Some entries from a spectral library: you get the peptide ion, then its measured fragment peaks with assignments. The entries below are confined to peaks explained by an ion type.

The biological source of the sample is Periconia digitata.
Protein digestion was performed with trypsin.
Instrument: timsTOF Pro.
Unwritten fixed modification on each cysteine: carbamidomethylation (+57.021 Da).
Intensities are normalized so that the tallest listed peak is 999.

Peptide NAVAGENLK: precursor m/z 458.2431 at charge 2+
372.148 36 internal-AGEN
374.237 24 y3
543.273 48 y5-17
560.298 262 y5
613.315 26 y6-18
631.336 999 y6
730.401 435 y7
801.445 98 y8
Probability correct: 99%